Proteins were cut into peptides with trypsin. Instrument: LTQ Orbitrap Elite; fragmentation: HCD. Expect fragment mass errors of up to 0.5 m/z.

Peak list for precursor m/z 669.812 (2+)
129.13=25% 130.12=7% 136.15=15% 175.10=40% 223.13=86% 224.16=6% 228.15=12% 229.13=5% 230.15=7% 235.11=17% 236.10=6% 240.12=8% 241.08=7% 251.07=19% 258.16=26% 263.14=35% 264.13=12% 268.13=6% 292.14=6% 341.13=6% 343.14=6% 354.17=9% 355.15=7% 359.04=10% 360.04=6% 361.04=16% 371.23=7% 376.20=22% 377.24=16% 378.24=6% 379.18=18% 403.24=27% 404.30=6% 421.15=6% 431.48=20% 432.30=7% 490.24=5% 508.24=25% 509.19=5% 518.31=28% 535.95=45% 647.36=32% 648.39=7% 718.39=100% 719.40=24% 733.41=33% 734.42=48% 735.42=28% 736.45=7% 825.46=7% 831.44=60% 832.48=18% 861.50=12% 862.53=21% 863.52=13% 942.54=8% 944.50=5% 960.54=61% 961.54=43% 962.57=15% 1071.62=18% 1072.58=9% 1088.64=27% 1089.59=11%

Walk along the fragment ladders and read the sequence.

Precursor m/z 669.812, charge 2+, neutral mass 1337.609 Da.

With water plus a proton (19.018) as the starting point, the y ladder from the C-terminus reads:
y1 175.10: +156.08 = R
y3 403.24: +228.14 = tentatively D + L/I, or E + V, or M + P, or N + N, order unknown
y4 518.31: +115.07 = D
y5 647.36: +129.05 = E
y6 718.39: +71.03 = A
y7 831.44: +113.05 = L/I
y8 960.54: +129.10 = E
y9 1088.64: +128.10 = K/Q
MH+ - last y ion: 249.98 = tentatively C + F, or C + M(+15.99), or H + L/I, or S + Y, order unknown

b series, reading in from the N-terminus, initial value a proton (1.007):
b2 251.07: +250.06 = tentatively C + F, or C + M(+15.99), or H + L/I, or S + Y, order unknown
b3 379.18: +128.11 = K/Q
b4 508.24: +129.06 = E

Partial sequence: [250.06 Da](K/Q)ELAED[228.14 Da]R. Leu and Ile weigh the same, so both are written L.

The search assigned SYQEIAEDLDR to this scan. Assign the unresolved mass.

Gap 250.06 -> SY (250.095)
Gap 228.14 -> LD (228.111)
Calculated mass 1337.610 Da; observed 1337.609 Da.

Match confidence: 0.99
Peak labels:
m/z 718.39: y6
m/z 223.13: a2
m/z 960.54: y8
m/z 831.44: y7
m/z 535.95: y9-H2O++
m/z 961.54: y8 isotope
m/z 175.10: y1
m/z 647.36: y5
m/z 518.31: y4
m/z 1088.64: y9
m/z 403.24: y3
m/z 508.24: b4
m/z 719.40: y6 isotope
m/z 251.07: b2
m/z 832.48: y7 isotope
m/z 1071.62: y9-NH3
m/z 379.18: b3
m/z 136.15: imm Y
m/z 1089.59: y9 isotope
m/z 1072.58: y9-NH3 isotope
m/z 942.54: y8-H2O
m/z 648.39: y5 isotope
m/z 404.30: y3 isotope
m/z 490.24: b4-H2O
m/z 509.19: b4 isotope